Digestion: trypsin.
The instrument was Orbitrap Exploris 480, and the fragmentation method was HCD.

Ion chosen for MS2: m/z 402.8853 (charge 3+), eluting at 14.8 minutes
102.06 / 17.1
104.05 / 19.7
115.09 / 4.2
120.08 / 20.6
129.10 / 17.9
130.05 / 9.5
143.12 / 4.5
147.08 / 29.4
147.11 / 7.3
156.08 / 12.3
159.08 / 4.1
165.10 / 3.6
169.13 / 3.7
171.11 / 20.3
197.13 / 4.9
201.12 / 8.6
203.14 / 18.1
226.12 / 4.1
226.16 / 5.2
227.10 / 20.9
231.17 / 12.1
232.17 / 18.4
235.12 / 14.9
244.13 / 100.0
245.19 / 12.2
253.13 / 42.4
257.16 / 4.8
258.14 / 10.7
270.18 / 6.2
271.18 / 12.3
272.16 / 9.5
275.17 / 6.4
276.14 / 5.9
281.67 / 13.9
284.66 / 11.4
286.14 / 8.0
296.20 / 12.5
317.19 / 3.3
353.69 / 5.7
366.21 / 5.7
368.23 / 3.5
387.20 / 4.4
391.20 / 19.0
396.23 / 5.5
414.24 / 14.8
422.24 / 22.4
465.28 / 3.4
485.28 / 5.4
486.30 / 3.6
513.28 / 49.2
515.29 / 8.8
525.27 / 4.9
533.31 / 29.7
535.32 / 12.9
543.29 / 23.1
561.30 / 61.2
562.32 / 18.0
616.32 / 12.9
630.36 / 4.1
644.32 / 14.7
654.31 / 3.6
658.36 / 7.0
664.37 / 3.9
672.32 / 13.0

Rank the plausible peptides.
1. KIGDEELFQK (0.99)

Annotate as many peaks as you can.
m/z 147.11: y1
m/z 275.17: y2
m/z 422.24: y3
m/z 535.32: y4
m/z 664.37: y5
m/z 414.24: b4
m/z 672.32: b6
m/z 129.10: y1-H2O
m/z 257.16: y2-H2O
m/z 258.14: y2-NH3
m/z 396.23: b4-H2O
m/z 525.27: b5-H2O
m/z 654.31: b6-H2O
m/z 102.06: immonium E
m/z 120.08: immonium F

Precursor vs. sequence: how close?
Using the theoretical m/z of 402.8837, one obtains an error of +4.0 ppm.